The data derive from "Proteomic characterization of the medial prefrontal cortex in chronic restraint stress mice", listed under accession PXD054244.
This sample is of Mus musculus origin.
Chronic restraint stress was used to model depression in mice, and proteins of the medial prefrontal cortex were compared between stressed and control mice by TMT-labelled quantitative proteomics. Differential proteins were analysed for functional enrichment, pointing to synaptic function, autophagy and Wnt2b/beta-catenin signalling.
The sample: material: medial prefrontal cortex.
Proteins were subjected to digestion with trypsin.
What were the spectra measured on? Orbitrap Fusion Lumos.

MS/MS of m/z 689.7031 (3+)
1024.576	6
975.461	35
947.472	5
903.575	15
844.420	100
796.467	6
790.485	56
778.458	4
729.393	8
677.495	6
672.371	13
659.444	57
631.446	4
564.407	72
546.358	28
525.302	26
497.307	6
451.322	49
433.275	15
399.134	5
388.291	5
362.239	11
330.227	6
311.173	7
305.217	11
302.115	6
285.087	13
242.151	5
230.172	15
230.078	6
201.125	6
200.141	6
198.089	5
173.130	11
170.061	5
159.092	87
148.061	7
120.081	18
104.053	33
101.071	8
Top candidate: (tmtpro)-GYFGDMWDNILK(tmtpro) (near certain)
Mods: a TMTpro tag on the N-terminus and a TMTpro tag on K12
Calculated mass: 2066.0792 Da
Mass error: +4.0 ppm
Explained intensity: 62%
Bonds covered: 9 of 11
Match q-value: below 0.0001
Taxon: Mus musculus
Precursor neutral mass: 2066.087 Da
Residues the ladder does not order: W7-N9
Fragment matches:
104.05: imm. M
120.08: imm. F
159.09: imm. W
230.08: int. DN
302.12: int. WD
305.22: whole tag
362.24: b1
451.32: y1
497.31: a2
525.30: b2
564.41: y2
672.37: b3
677.50: y3
729.39: b4
844.42: b5
947.47: a6
975.46: b6